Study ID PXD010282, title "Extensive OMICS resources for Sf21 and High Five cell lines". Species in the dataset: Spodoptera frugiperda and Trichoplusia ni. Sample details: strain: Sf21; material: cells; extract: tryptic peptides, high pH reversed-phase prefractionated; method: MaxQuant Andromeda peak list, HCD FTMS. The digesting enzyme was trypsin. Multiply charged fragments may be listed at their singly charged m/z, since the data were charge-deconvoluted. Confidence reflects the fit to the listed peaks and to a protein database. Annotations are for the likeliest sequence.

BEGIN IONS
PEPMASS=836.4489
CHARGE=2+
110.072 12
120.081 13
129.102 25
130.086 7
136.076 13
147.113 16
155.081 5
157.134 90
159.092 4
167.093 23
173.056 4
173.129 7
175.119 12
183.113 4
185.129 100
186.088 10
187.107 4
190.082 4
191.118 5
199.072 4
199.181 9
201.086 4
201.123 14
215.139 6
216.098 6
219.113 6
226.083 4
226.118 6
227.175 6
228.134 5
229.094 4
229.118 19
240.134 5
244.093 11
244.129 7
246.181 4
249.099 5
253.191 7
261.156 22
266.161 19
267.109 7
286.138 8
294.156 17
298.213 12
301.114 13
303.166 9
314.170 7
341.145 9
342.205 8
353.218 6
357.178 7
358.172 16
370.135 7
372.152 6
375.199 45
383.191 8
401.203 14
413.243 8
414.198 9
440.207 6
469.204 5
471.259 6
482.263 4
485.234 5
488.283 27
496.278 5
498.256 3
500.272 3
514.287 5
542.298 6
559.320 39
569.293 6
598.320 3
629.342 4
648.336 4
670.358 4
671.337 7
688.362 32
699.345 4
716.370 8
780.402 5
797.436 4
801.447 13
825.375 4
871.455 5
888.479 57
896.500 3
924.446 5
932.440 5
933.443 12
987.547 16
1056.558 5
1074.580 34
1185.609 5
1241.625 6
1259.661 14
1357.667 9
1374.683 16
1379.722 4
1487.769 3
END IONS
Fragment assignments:
ion	m/z
y1-H2O	129.102
y1-NH3	130.086
y1	147.113
a2	157.134
int. DG	173.056
int. SI-CO	173.129
int. SI-H2O	183.113
b2	185.129
int. GQ	186.088
int. SV	187.107
int. LL-CO	199.181
int. EA	201.086
int. SI	201.123
int. QS	216.098
int. LL	227.175
int. LN	228.134
int. NN	229.094
int. LD	229.118
y2-NH3	244.129
y2	261.156
int. LDG	286.138
b3	298.213
int. DGQ	301.114
int. IEA	314.170
int. LLD	342.205
y3-NH3	358.172
y3	375.199
int. SIEA	401.203
b4	413.243
int. LDGQ	414.198
y4-NH3	471.259
y4	488.283
y5-NH3	542.298
y5	559.320
b6	598.320
y6-H2O	670.358
y6-NH3	671.337
y6	688.362
y7	801.447
b9	871.455
y8	888.479
y9	987.547
y10	1074.580
y11-NH3	1185.609
y12	1259.661
y13-NH3	1357.667
y13	1374.683
y14	1487.769
Match: ALLDGQSVSIEALNNK
Certainty: 99%
Mass error: -0.4 ppm; Bond coverage: 13 of 15